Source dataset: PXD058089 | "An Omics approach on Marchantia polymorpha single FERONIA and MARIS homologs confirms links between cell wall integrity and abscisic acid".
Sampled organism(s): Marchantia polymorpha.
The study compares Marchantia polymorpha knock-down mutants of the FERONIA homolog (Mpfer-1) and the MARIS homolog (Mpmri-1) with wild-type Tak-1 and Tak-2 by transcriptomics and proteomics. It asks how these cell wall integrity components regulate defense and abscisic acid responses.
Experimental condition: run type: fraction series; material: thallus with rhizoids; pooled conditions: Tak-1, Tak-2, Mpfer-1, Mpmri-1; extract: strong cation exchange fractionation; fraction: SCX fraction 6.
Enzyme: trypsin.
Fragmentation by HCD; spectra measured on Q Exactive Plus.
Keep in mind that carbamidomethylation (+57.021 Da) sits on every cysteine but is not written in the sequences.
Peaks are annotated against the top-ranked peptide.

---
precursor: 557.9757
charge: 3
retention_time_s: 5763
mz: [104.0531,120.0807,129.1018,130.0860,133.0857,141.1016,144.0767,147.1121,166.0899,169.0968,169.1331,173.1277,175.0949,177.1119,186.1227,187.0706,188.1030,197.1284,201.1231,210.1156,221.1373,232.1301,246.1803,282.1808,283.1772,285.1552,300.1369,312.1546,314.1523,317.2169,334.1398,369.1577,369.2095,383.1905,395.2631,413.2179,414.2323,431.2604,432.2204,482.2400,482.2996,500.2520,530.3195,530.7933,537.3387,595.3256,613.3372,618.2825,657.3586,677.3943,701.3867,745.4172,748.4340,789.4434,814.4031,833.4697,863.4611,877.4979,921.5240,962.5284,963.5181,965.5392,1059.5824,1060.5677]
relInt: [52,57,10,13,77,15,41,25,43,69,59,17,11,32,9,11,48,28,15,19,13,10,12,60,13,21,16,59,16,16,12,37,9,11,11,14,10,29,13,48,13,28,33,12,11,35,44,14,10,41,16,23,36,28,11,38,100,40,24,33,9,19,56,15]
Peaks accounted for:
- 147.11: y1 +K
- 246.18: y2 +V
- 317.22: y3 +A
- 431.26: y4 +N
- 677.39: y6 +FV
- 748.43: y7 +A
- 863.46: y8 +D
- 962.53: y9 +V
- 1059.58: y10 +P
- 201.12: b2 +LS
- 500.25: b5 +MPA
- 613.34: b6 +L
- 129.10: y1-18
- 130.09: y1-17
- 414.23: y4-17
- 314.15: b3-18
- 482.24: b5-18
- 595.33: b6-18
- 173.13: a2
- 141.10: PA-28 internal
- 169.10: PA internal
- 169.13: PV-28 internal
- 187.07: DA internal
- 197.13: PV internal
- 282.18: PAL internal
- 285.16: VNA internal
- 300.14: MPA internal
- 312.15: PVD internal
- 334.14: DAF internal
- 383.19: PVDA internal
- 413.22: MPAL internal
- 432.22: AFVN internal
- 104.05: M immonium
- 120.08: F immonium
Candidate: LSMPALPVDAFVNAVK (0.99)
Precursor error: -0.8 ppm
Bond coverage: 11 of 15
From protein: Branched-chain-amino-acid aminotransferase (AXG93_3719s1140, A0A176VQ00)
Measured neutral mass: 1670.905 Da